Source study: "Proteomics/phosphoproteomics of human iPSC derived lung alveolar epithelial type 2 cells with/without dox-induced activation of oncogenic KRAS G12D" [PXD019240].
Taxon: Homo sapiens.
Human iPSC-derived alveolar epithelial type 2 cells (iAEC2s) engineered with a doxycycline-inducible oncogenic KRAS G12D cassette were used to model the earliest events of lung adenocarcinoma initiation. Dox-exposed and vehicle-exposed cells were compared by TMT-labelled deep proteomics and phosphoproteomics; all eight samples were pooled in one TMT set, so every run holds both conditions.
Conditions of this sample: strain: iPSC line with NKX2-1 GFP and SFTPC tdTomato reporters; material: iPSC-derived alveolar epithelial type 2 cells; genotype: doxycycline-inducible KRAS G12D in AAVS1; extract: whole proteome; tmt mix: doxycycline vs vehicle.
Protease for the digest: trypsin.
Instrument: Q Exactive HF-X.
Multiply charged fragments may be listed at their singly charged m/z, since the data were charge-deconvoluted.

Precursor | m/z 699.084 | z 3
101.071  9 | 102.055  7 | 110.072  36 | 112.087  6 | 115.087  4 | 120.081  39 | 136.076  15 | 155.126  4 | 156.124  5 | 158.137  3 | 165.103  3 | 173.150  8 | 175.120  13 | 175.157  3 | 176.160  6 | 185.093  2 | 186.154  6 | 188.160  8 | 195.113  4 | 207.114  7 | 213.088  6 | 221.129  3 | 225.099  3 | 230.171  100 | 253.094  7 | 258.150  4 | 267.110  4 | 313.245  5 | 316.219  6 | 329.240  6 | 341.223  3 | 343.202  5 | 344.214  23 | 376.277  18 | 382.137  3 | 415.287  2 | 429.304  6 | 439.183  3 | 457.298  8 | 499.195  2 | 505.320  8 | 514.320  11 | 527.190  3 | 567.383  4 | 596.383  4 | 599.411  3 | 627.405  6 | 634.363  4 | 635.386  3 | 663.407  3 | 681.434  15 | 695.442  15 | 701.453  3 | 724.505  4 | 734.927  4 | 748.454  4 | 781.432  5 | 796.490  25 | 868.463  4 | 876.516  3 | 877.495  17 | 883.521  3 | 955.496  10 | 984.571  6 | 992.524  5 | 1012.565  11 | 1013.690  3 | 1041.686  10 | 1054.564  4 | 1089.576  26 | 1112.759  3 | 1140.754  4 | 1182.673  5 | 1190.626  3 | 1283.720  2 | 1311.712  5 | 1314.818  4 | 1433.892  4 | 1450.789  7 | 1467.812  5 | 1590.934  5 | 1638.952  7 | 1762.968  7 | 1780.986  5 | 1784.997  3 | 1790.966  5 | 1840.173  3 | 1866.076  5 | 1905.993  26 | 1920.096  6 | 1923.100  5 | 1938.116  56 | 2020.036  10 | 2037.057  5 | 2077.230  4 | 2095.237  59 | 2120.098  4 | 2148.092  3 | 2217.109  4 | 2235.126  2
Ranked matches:
1) [TMT6plex]-NLGIGK[TMT6plex]VSSFEEK[TMT6plex] | very strong, 99%
Mods: a TMT 6/10/11-plex tag on the N-terminus, a TMT 6/10/11-plex tag on K6 and a TMT 6/10/11-plex tag on K13
Formula: C86[13C]12H162N19[15N]3O27
Backbone bonds with an ion: 11 of 12
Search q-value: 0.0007
Protein match: Malate dehydrogenase, mitochondrial (MDH2, P40926)
Species: Homo sapiens
Observed mass: 2094.230 Da
Residues the ladder does not order: G5-K6
Fragment matches: 102.055 -> imm(E), 120.081 -> imm(F), 230.171 -> whole tag, 316.219 -> a1+, 344.214 -> b1+, 376.277 -> y1+, 429.304 -> a2+, 457.298 -> b2+, 505.320 -> y2+, 514.320 -> b3+, 599.411 -> a4+, 627.405 -> b4+, 634.363 -> y3+, 734.927 -> y9++, 781.432 -> y4+, 868.463 -> y5+, 876.516 -> y12++, 955.496 -> y6+, 1013.690 -> a6+, 1041.686 -> b6+, 1054.564 -> y7+, 1112.759 -> a7+, 1140.754 -> b7+, 1314.818 -> b9+, 1590.934 -> b11+, 1638.952 -> y11+, 2095.237 -> precursor+